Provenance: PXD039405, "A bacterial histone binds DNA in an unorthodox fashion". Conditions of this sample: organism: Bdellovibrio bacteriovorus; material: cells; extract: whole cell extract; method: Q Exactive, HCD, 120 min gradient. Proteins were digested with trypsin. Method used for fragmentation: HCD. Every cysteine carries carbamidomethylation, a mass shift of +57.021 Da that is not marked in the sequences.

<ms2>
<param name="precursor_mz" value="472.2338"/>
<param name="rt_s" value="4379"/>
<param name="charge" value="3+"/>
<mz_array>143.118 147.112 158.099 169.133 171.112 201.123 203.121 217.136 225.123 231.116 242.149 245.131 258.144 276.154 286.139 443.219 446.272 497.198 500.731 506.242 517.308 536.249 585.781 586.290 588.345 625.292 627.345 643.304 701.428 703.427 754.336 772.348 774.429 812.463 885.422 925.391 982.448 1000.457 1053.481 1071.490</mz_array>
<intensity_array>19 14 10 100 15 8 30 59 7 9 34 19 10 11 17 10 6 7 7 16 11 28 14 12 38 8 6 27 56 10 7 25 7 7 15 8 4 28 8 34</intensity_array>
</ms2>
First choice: LMVADLEHTEEK
Probability correct: 99%
Mods: none; Molecular formula: C60H99N15O22S; Error: -1.0 ppm; Backbone bonds with an ion: 9 of 11; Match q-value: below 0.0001; Organism: Bdellovibrio bacteriovorus; Precursor neutral mass: 1413.680 Da; Order taken from the database: L1-M2, T9-E10
What each peak is: y1 147.112; y2 276.154; y4 506.242; y5 643.304; y6 772.348; y7 885.422; y7^2+ 443.219; y8 1000.457; y8^2+ 500.731; y9 1071.490; y9^2+ 536.249; y10^2+ 585.781; b2 245.131; y2-18 258.144; y5-18 625.292; y6-18 754.336; y8-18 982.448; y9-18 1053.481; a2 217.136; VA-28 internal 143.118; VA internal 171.112; MV-28 internal 203.121; MV internal 231.116; VAD internal 286.139; EHTE internal 497.198